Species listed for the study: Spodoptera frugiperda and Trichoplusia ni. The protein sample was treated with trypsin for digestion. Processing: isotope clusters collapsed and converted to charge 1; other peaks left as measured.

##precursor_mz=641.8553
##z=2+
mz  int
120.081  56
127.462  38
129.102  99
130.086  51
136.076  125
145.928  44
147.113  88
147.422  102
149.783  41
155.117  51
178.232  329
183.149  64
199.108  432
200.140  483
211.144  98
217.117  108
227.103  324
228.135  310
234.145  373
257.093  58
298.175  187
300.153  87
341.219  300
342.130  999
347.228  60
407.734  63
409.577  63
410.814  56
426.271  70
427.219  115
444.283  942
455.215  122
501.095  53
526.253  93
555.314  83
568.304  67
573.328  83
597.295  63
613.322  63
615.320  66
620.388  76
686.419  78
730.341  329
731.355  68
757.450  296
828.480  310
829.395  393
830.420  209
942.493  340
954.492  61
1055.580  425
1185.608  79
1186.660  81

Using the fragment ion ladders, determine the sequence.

For precursor m/z 641.8553 and charge 2+: neutral mass 1281.696 Da.

y series read C-terminus first; origin at water plus a proton (19.018):
y1 147.113: +128.095 = K
y2 234.145: +87.032 = S
y3 347.228: +113.083 = L/I
y4 444.283: +97.055 = P
y5 573.328: +129.045 = E
y6 686.419: +113.091 = L/I
y7 757.450: +71.031 = A
y8 828.480: +71.030 = A
Delta (MH+ - last y): 454.22 = residues not identified by this step

Starting from a proton (1.007), the b series reads from the N-terminus:
b2 227.103: +226.096 = a gap that may be E + P (this step gives no order)
b3 342.130: +115.027 = D
b4 455.215: +113.085 = L/I
b5 526.253: +71.038 = A
b6 597.295: +71.042 = A

What the steps support is <226.096>DLAALEPLSK; they leave the rest open. L is written for L/I.

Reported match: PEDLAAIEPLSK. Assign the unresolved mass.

PE accounts for the 226.096 gap (calc. 226.095).
Its calculated mass is 1281.682 Da, and the precursor gives 1281.696.

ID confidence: 0.90
Interpreted peaks:
147.113 y1+
234.145 y2+
347.228 y3+
444.283 y4+
573.328 y5+
686.419 y6+
757.450 y7+
828.480 y8+
227.103 b2+
342.130 b3+
455.215 b4+
526.253 b5+
597.295 b6+
129.102 y1-H2O+
130.086 y1-NH3+
217.117 y2-NH3+
426.271 y4-H2O+
555.314 y5-H2O+
199.108 a2+
427.219 a4+
183.149 internal-PL-CO
211.144 internal-PL
298.175 internal-PLS